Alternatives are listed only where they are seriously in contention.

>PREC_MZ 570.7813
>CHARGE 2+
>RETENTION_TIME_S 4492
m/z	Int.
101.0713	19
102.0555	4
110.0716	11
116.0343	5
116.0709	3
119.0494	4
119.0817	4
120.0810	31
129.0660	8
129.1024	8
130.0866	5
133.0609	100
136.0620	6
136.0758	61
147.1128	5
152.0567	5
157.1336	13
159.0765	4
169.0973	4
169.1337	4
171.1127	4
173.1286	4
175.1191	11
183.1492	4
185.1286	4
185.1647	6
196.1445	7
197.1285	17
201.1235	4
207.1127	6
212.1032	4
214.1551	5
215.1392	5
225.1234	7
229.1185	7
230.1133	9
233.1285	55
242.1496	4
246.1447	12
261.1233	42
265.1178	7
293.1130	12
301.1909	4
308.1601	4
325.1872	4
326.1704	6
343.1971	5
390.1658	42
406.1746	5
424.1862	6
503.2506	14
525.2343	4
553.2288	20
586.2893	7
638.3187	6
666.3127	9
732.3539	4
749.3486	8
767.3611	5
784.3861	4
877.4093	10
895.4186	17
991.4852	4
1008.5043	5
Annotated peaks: y1 133.0609, y2 246.1447, b2 261.1233, b3 424.1862, b4 553.2288, b5 666.3127, b6 767.3611, b7 895.4186, b8 1008.5043, y1-NH3 116.0343, y2-NH3 229.1185, b3-H2O 406.1746, b6-H2O 749.3486, b7-H2O 877.4093, b8-NH3 991.4852, a2 233.1285, a4 525.2343, a5 638.3187, int(LT-H2O) 197.1285, int(TQ-H2O) 212.1032, int(QI-CO) 214.1551, int(LT) 215.1392, int(TQ) 230.1133, int(QI) 242.1496, int(YE-CO) 265.1178, int(YE) 293.1130, int(LTQ-H2O) 325.1872, int(LTQ) 343.1971, int(PYE) 390.1658, int(PYEL) 503.2506, int(PYELTQ) 732.3539, imm(Q) 101.0713, imm(E) 102.0555, imm(Y) 136.0758
First choice: YPYELTQIN, 99%
Chemical formula: C53H77N11O17
Calculated mass: 1139.5499 Da
Error: -1.6 ppm
Bonds covered: 7 of 8
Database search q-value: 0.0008
Protein: BMA-SRP-2 (bma-srp-2, O18656)
Residues whose order the peaks leave open: Y1-P2

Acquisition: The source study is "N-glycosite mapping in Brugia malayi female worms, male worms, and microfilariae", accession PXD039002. Species sampled: Brugia malayi. Sample details: material: microfilariae; time: microfilariae; treatment: PNGase F deglycosylation in 18O water; extract: total tryptic peptides (no enrichment). Proteolysis: trypsin. The instrument was Q Exactive, and the fragmentation method was HCD.